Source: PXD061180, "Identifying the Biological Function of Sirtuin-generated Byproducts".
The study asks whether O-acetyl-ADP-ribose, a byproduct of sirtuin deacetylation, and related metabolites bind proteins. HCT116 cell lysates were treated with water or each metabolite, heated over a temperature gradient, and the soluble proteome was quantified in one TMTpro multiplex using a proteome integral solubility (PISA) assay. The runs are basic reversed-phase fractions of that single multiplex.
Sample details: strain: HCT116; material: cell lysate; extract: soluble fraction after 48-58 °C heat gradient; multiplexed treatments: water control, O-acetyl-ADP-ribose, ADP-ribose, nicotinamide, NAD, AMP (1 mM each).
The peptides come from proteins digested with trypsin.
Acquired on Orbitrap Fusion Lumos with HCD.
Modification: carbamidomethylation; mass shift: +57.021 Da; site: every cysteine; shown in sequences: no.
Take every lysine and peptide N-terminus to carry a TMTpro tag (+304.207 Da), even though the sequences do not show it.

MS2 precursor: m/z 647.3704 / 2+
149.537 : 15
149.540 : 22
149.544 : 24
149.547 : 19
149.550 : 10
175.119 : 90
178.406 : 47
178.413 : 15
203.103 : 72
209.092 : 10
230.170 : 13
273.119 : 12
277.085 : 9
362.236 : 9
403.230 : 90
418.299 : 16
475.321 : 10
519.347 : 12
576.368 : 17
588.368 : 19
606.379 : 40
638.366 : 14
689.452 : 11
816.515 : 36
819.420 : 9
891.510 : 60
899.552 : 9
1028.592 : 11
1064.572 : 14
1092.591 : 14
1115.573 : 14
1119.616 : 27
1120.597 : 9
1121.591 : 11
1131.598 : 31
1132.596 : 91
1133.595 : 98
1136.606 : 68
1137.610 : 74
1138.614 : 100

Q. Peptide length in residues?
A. Residue count: 9.

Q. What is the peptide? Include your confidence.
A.
1) GLTLSDLDR 0.99

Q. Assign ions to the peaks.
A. 175.119 is y(1); 403.230 is y(3); 819.420 is y(7); 362.236 is b(1); 475.321 is b(2); 576.368 is b(3); 689.452 is b(4); 891.510 is b(6); 1119.616 is b(8); 273.119 is y(2)-NH3; 638.366 is precursor-H2O++

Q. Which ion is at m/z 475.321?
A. The peak at m/z 475.321 is the ion b(2), which here means the first 2 residues (GL), charge 1+.

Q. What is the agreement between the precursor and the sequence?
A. Calculated m/z 647.3703 implies an error of +0.1 ppm.

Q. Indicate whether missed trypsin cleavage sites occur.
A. Zero.